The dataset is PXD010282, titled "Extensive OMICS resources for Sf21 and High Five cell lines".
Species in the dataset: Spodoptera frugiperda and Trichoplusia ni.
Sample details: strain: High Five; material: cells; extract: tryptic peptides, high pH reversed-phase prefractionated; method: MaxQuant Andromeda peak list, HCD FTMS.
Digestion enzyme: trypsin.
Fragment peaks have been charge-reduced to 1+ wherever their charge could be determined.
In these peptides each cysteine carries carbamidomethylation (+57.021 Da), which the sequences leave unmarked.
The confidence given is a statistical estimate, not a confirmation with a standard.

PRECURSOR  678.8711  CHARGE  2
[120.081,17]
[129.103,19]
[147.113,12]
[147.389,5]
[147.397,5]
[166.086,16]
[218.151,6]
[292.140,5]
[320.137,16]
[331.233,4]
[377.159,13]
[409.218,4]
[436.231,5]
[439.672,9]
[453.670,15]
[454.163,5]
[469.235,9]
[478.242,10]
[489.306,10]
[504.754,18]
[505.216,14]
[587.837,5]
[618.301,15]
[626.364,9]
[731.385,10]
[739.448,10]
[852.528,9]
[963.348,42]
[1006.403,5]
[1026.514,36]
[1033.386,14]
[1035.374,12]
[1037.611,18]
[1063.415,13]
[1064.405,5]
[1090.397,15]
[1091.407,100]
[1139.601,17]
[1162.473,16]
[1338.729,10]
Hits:
1. [-17.0265]-QAHGQLLHSALAK	99%
PTMs: cyclisation to pyroglutamate on the N-terminus
Precursor error: -2.5 ppm
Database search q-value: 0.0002
Protein match: HEAT repeat-containing protein 5B (LOC113499540, A0A7E5W5E2)
Position in protein: 1820-1832
Organism: Trichoplusia ni
Residues the ladder does not order: Q1-A2
Peak identities: 129.103 y1-H2O; 147.113 y1; 218.151 y2; 292.140 a3; 320.137 b3; 331.233 y3; 377.159 b4; 409.218 int. LHSA; 436.231 int. HGQL; 469.235 b9-H2O²⁺; 478.242 b9²⁺; 489.306 y5; 504.754 b10-H2O²⁺; 505.216 b5; 587.837 y11²⁺; 618.301 b6; 626.364 y6; 731.385 b7; 739.448 y7; 852.528 y8; 1026.514 b10; 1037.611 y10; 1139.601 b11